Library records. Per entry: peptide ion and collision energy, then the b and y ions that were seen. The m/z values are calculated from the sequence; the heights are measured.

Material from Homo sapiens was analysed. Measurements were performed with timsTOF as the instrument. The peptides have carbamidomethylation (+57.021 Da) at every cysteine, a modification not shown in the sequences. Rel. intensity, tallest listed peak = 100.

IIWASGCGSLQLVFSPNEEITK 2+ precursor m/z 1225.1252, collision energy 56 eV
413.255;100.0 [b3],484.292;77.9 [b4],571.324;35.1 [b5],830.425;71.4 [y7],917.457;44.2 [y8],1045.514;15.6 [b10],1163.594;70.1 [y10]

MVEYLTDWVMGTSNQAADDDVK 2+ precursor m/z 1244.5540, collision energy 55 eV
523.222;95.4 [b4],662.299;66.7 [y6],733.336;72.4 [y7],852.381;100.0 [b7],861.395;33.3 [y8],1038.460;40.2 [b8],1062.470;29.9 [y10],1351.579;36.8 [y13],1450.648;42.5 [y14]

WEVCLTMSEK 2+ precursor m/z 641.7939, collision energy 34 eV
276.155;23.5 [y2],316.129;37.5 [b2],363.187;47.1 [y3],415.198;54.4 [b3],494.228;85.3 [y4],575.228;47.8 [b4],595.276;28.7 [y5],708.360;37.5 [y6],868.390;100.0 [y7],920.400;36.0 [b7],
967.459;76.5 [y8],1007.432;8.8 [b8],1096.501;46.3 [y9],1136.475;17.7 [b9]

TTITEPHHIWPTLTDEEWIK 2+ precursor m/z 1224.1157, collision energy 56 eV
546.277;100.0 [b5],575.319;98.7 [y4],704.361;33.3 [y5],780.389;96.0 [b7],917.448;82.7 [b8],1033.520;70.7 [y8]